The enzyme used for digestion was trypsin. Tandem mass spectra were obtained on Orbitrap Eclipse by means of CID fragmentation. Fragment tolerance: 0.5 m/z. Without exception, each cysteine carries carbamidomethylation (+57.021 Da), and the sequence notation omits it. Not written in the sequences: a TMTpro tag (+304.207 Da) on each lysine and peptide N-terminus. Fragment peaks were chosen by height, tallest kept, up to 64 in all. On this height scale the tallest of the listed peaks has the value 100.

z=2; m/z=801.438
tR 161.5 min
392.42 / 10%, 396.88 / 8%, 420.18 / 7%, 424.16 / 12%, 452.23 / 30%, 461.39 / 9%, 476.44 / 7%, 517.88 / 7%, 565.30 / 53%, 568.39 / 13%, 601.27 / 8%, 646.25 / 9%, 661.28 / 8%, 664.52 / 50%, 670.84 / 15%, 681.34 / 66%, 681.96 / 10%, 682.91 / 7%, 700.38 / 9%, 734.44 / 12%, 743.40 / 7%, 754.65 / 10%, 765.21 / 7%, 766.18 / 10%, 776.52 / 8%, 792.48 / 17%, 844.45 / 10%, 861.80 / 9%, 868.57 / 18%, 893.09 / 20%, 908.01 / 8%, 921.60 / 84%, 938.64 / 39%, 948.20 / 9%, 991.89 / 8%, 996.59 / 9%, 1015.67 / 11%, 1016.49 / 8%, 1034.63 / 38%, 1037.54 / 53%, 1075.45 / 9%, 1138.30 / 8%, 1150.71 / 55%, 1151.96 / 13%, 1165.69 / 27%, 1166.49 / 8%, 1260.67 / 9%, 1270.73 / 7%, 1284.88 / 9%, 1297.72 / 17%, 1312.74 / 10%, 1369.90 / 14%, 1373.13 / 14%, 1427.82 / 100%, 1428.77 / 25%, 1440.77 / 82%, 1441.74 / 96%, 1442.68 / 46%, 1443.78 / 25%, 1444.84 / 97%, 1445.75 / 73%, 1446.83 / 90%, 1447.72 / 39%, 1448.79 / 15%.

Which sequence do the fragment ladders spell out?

Precursor m/z 801.438, charge 2+, neutral mass 1600.861 Da.

From a start of water plus a proton (19.018), the y ions read from the C-terminal end:
y(n) 568.39: +549.37 = a gap, left open
y(n) 681.34: +112.95 = L/I
y(n) 938.64: +257.30 = a gap that may be A + W, or C(+57.02) + P, or E + Q, or R + T (this step gives no order)
y(n) 1037.54: +98.90 = V
y(n) 1150.71: +113.17 = L/I
Beyond the last y ion, up to the whole peptide (MH+): 451.16 = F with the terminal +304.21

b ladder, read from the N-terminal end, beginning with a proton (1.007):
b1 452.23: +451.22 = F with the terminal +304.21
b2 565.30: +113.07 = L/I
b3 664.52: +99.22 = V
b5 921.60: +257.08 = a gap that may be A + W, or C(+57.02) + P, or E + Q, or R + T (this step gives no order)
b6 1034.63: +113.03 = L/I
b7 1165.69: +131.06 = M
b8 1312.74: +147.05 = F
b9 1427.82: +115.08 = D
Subtracting water and the last b ion from MH+: 156.04 = R

These singly charged ions give only part of the sequence: FLV{257.08}LMFDR. Leu and Ile weigh the same, so both are written L.

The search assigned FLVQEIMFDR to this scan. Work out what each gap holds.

257.08 Da is QE, whose residues add up to 257.101.
The peptide's calculated mass is 1600.861 Da.

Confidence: secure
Fragment matches:
mz,ion
420.18,y3-NH3
452.23,b1
565.30,b2
568.39,y4
664.52,b3
681.34,y5
921.60,b5
938.64,y7
1034.63,b6
1037.54,y8
1150.71,y9
1165.69,b7
1312.74,b8
1427.82,b9
1428.77,b9 iso1